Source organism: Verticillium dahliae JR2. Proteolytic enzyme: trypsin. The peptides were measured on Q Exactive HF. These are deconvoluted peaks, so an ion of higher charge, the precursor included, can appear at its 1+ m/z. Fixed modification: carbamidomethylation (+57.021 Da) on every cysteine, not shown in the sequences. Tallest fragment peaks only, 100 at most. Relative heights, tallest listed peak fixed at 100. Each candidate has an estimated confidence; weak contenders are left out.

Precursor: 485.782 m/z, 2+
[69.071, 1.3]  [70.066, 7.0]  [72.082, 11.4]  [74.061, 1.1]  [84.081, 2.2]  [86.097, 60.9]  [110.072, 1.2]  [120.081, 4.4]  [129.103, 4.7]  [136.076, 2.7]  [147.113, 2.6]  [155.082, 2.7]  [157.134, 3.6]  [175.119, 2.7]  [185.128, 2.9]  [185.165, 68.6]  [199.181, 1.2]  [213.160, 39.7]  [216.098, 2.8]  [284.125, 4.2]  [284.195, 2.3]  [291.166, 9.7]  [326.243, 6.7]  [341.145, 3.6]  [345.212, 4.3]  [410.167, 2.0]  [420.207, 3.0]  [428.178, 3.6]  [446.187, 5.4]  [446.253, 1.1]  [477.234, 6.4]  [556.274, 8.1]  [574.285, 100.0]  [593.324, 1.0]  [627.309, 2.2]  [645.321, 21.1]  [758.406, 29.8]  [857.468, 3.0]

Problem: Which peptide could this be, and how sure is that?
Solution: IVLAPGEGSK (0.99)

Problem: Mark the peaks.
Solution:
- 574.285: y6
- 185.165: a2
- 86.097: L/I immonium
- 213.160: b2
- 758.406: y8
- 645.321: y7
- 72.082: V immonium
- 291.166: y3
- 556.274: y6-H2O
- 70.066: P immonium
- 326.243: b3
- 477.234: y5
- 129.103: y1-H2O
- 284.125: int. PGE
- 157.134: int. LA-CO
- 341.145: int. PGEG
- 428.178: int. PGEGS
- 420.207: y4
- 857.468: y9
- 185.128: int. LA
- 155.082: int. PG
- 147.113: y1
- 284.195: int. VLA
- 627.309: y7-H2O
- 84.081: K-NH3 immonium

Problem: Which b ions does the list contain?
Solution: b2 and b3.